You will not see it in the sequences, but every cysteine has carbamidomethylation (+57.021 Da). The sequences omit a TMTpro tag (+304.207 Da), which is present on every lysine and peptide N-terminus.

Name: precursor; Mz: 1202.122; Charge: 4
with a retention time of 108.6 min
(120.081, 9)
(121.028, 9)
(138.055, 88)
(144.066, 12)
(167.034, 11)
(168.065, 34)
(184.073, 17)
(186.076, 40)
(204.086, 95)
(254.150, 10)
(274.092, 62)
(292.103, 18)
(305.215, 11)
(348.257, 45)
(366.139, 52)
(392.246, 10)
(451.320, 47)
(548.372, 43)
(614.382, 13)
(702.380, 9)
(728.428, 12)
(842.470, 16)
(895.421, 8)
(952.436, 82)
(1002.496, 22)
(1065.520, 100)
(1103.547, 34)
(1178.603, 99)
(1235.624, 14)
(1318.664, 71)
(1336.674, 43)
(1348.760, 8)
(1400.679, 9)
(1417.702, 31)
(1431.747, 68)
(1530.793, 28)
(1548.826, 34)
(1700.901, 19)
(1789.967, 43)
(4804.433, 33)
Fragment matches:
451.32: y1 +K
614.38: y2 +Y
728.43: y3 +N
842.47: y4 +N
1002.50: y5 +C
1103.55: y6 +T
1417.70: y9 +SNL
1530.79: y10 +L
1700.90: y12 +GI
895.42: b5
952.44: b6 +G
1065.52: b7 +L
1178.60: b8 +L
1235.62: b9 +G
1336.67: b10 +T
1548.83: b12 +LV
1789.97: b14 +QL
1400.68: y9-NH3
1318.66: b10-H2O
1431.75: b11-H2O
305.22: cleaved tag
Ranking:
* QEGM(ox)EGLLGTLVQLLGSDDINVVTCAAGILSNLTCNNYK 0.90
Matched intensity: 57%; Cleavages seen: 17 of 38; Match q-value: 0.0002; Taxon: Rattus norvegicus; Observed mass: 4804.459 Da

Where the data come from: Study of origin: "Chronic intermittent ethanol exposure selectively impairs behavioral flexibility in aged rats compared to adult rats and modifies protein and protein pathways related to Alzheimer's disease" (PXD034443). The biological material was derived from Rattus norvegicus. Recorded for this sample: material: hippocampus; time: aged (70 weeks old at start); tmt mix: ethanol gavage and water gavage rats; fraction: 21. Digestion: trypsin. Measurements were performed with Q Exactive HF as the instrument.